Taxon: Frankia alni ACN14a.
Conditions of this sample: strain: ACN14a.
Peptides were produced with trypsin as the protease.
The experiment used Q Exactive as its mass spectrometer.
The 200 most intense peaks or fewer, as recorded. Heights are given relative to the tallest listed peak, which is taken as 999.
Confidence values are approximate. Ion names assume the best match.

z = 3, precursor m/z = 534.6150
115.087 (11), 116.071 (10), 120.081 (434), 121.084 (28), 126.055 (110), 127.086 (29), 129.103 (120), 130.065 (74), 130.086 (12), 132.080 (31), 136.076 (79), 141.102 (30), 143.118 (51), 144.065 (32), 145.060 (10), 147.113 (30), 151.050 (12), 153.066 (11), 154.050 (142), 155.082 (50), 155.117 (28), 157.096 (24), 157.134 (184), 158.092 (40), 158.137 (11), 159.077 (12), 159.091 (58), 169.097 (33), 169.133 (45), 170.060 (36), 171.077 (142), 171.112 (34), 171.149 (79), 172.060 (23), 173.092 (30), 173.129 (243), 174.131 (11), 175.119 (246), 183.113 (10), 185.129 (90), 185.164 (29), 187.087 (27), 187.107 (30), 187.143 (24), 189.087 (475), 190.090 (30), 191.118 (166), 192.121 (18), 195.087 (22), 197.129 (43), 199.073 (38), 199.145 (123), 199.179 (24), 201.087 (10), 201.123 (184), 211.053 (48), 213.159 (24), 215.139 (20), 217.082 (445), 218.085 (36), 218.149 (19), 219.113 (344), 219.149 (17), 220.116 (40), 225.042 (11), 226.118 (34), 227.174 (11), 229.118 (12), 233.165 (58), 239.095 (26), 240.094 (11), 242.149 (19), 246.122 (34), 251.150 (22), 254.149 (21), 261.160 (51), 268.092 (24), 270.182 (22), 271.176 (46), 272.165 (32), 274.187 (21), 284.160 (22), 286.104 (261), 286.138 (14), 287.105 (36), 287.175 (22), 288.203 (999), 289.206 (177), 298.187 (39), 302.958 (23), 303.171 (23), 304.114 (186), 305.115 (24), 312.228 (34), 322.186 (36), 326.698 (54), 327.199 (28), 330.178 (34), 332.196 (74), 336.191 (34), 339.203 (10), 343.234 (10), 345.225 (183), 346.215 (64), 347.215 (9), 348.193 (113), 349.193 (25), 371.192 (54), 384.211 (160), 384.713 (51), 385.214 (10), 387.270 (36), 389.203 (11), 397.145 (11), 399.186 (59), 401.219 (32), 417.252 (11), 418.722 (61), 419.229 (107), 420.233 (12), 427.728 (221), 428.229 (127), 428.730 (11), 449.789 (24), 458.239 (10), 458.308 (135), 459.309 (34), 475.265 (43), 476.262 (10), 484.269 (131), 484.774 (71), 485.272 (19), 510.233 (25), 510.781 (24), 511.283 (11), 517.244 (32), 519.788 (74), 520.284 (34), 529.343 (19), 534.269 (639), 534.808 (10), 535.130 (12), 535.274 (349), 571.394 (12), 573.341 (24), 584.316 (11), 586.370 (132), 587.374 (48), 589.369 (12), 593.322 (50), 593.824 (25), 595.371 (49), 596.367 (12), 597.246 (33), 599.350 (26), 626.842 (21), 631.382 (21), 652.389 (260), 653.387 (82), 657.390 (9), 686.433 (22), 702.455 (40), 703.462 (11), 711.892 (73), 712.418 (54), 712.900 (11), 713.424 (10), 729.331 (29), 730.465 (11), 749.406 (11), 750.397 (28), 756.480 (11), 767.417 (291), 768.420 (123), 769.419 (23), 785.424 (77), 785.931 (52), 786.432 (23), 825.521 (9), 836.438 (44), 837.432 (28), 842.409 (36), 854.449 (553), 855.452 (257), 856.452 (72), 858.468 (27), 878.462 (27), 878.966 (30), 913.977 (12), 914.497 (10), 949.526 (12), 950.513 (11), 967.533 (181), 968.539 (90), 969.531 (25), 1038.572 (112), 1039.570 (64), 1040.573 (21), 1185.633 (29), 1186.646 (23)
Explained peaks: 175.12 [y1+], 288.20 [y2+], 345.23 [y3+], 458.31 [y4+], 595.37 [y5+], 298.19 [y5++], 652.39 [y6+], 326.70 [y6++], 767.42 [y7+], 384.21 [y7++], 854.45 [y8+], 427.73 [y8++], 967.53 [y9+], 484.27 [y9++], 1038.57 [y10+], 519.79 [y10++], 1185.63 [y11+], 593.32 [y11++], 217.08 [b2+], 304.11 [b3+], 158.09 [y1-NH3+], 271.18 [y2-NH3+], 836.44 [y8-H2O+], 418.72 [y8-H2O++], 949.53 [y9-H2O+], 950.51 [y9-NH3+], 475.27 [y9-H2O++], 510.78 [y10-H2O++], 584.32 [y11-H2O++], 199.07 [b2-H2O+], 286.10 [b3-H2O+], 399.19 [b4-H2O+], 189.09 [a2+], 143.12 [internal IG-CO], 157.13 [internal AL-CO], 171.11 [internal IG], 173.13 [internal SL-CO], 183.11 [internal SL-H2O], 185.13 [internal AL], 191.12 [internal FA-CO], 195.09 [internal GH], 201.12 [internal SL], 219.11 [internal FA], 233.17 [internal LF-CO], 251.15 [internal HI], 261.16 [internal LF], 332.20 [internal LFA], 348.19 [internal SLF], 397.15 [internal SN[Deamidated]GH], 419.23 [internal SLFA], 120.08 [imm. F], 121.08 [imm. F isotope], 158.14 [internal AL-CO isotope], 174.13 [internal SL-CO isotope], 190.09 [a2+ isotope], 192.12 [internal FA-CO isotope], 218.09 [b2+ isotope], 220.12 [internal FA isotope], 287.11 [b3-H2O+ isotope], 289.21 [y2+ isotope], 305.12 [b3+ isotope], 327.20 [y6++ isotope], 349.19 [internal SLF isotope], 384.71 [y7++ isotope], 385.21 [y7++ 2nd isotope], 420.23 [internal SLFA isotope], 428.23 [y8++ isotope], 428.73 [y8++ 2nd isotope], 459.31 [y4+ isotope], 484.77 [y9++ isotope], 485.27 [y9++ 2nd isotope], 511.28 [y10-H2O++ isotope], 520.28 [y10++ isotope], 593.82 [y11++ isotope], 653.39 [y6+ isotope], 768.42 [y7+ isotope], 769.42 [y7+ 2nd isotope], 855.45 [y8+ isotope], 856.45 [y8+ 2nd isotope], 968.54 [y9+ isotope], 1039.57 [y10+ isotope], 1040.57 [y10+ 2nd isotope], 1186.65 [y11+ isotope]
Proposed sequence: SESLFALSN[Deamidated]GHIGLR
Reliability: 0.99
Other possibilities: nothing close
Share of listed intensity explained: 67%
Bonds covered: 13 of 14
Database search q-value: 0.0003
Species: Frankia alni
Measured neutral mass: 1600.823 Da